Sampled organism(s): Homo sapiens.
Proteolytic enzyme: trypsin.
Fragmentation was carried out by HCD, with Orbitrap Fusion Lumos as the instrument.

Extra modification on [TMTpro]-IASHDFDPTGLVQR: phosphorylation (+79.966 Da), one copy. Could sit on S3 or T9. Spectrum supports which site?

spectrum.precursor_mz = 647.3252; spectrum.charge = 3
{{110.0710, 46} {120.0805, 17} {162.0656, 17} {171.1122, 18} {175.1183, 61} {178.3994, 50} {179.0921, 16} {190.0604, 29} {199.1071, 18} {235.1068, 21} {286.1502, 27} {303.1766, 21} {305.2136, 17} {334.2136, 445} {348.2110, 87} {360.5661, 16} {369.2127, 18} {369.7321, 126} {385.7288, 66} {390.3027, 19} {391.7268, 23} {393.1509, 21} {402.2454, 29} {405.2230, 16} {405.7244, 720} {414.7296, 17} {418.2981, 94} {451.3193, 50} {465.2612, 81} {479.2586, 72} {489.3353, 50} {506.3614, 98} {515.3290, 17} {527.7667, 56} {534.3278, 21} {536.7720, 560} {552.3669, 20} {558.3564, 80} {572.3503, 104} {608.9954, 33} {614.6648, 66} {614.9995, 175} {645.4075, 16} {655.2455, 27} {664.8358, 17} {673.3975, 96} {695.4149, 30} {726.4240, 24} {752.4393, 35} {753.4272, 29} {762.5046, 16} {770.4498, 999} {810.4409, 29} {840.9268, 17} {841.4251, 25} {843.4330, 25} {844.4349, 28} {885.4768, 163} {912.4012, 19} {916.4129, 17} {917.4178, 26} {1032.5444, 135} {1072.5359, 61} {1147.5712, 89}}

The location is S3: [TMTpro]-IAS[Phospho]HDFDPTGLVQR. S3, not T9, is consistent with y7+ at 770.4498, y8+ at 885.4768 and y9+ at 1032.5444.

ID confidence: secure, 99%
Peak assignments: 110.0710 Imm-H; 120.0805 Imm-F; 171.1122 int(GL); 175.1183 y1+; 199.1071 int(PT); 286.1502 y2-NH3+; 303.1766 y2+; 305.2136 intact tag; 348.2110 b4-H3PO4++; 369.2127 int(PTGL); 385.7288 y7++; 390.3027 a1+; 402.2454 y3+; 405.7244 b5-H3PO4++; 418.2981 b1+; 479.2586 b6-H3PO4++; 489.3353 b2+; 515.3290 y4+; 536.7720 b7-H3PO4++; 558.3564 b3-H3PO4+; 572.3503 y5+; 614.6648 precursor-H3PO4+++; 673.3975 y6+; 695.4149 b4-H3PO4+; 752.4393 y7-H2O+; 753.4272 y7-NH3+; 770.4498 y7+; 810.4409 b5-H3PO4+; 885.4768 y8+; 1032.5444 y9+; 1072.5359 b7-H3PO4+; 1147.5712 y10+